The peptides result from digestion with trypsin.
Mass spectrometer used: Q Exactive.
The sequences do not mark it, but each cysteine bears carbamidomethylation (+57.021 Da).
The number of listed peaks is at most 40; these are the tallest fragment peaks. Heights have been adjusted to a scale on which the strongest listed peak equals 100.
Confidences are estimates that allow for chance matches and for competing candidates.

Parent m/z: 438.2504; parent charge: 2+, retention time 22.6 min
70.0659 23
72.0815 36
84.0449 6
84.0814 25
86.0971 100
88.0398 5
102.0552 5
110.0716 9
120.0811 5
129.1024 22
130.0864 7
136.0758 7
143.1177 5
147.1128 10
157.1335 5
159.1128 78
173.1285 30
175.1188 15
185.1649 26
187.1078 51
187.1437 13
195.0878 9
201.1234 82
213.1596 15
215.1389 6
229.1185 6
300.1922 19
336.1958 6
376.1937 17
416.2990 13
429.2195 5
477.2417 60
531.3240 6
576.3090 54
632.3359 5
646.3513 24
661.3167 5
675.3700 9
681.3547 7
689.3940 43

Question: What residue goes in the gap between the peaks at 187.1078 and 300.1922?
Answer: The gap comes to 113.0844. The residue that fits is leucine or isoleucine (L/I), residue mass 113.0841.

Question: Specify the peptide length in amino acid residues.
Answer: The peptide has 9 residues.

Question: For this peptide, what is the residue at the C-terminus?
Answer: Arginine, R.

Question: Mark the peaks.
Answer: immonium V at 72.08, immonium L/I at 86.10, a2 at 159.11, internal VT-CO at 173.13, y1 at 175.12, internal VI-CO at 185.16, b2 at 187.11, internal VT at 201.12, internal VI at 213.16, b3 at 300.19, y7-H2O(2+) at 336.20, y4 at 376.19, y5 at 477.24, y6 at 576.31, y7 at 689.39

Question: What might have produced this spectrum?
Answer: {"SVIVTGGSR": 0.99}